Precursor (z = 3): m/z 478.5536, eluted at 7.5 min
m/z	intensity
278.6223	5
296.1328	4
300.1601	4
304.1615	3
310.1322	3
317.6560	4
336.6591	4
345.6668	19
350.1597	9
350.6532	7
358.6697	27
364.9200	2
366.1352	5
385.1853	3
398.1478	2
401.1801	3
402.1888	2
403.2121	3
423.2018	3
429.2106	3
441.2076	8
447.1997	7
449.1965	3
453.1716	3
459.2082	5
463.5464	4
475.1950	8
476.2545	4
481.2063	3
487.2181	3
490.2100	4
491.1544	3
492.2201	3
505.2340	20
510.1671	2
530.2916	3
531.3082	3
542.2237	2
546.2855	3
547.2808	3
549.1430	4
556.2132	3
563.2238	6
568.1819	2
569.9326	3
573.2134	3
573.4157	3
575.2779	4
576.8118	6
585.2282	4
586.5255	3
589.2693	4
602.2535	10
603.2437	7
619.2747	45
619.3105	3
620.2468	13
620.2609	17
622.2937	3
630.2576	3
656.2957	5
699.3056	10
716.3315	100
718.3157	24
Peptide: GSGKEC[+57.0215]VPNSNER
Conf.: high, 99%
PTMs: carbamidomethylation on C6
Calculated mass: 1432.6365 Da
Explained intensity: 57%
Bonds covered: 6 of 12
Annotation:
278.6223	5	none
296.1328	4	none
300.1601	4	none
304.1615	3	y2
310.1322	3	b6++
317.6560	4	none
336.6591	4	none
345.6668	19	none
350.1597	9	y6-NH3++
350.6532	7	b7-H2O++
358.6697	27	y6++
364.9200	2	none
366.1352	5	none
385.1853	3	none
398.1478	2	none
401.1801	3	y3-NH3
402.1888	2	none
403.2121	3	none
423.2018	3	none
429.2106	3	none
441.2076	8	b5-H2O
447.1997	7	none
449.1965	3	none
453.1716	3	none
459.2082	5	none
463.5464	4	none
475.1950	8	internal GKEC[+57.0215]
476.2545	4	none
481.2063	3	none
487.2181	3	y4-H2O
490.2100	4	none
491.1544	3	none
492.2201	3	none
505.2340	20	y4
510.1671	2	none
530.2916	3	none
531.3082	3	none
542.2237	2	none
546.2855	3	none
547.2808	3	none
549.1430	4	none
556.2132	3	none
563.2238	6	none
568.1819	2	none
569.9326	3	none
573.2134	3	none
573.4157	3	none
575.2779	4	none
576.8118	6	none
585.2282	4	none
586.5255	3	none
589.2693	4	none
602.2535	10	y5-NH3
603.2437	7	none
619.2747	45	y5
619.3105	3	none
620.2468	13	none
620.2609	17	none
622.2937	3	none
630.2576	3	b12++
656.2957	5	none
699.3056	10	y6-NH3
716.3315	100	y6
718.3157	24	b7

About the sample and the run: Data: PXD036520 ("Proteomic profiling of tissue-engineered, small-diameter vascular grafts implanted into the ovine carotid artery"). Derived from Ovis aries. Peptides were generated by digestion with trypsin. The spectra were recorded on timsTOF Pro.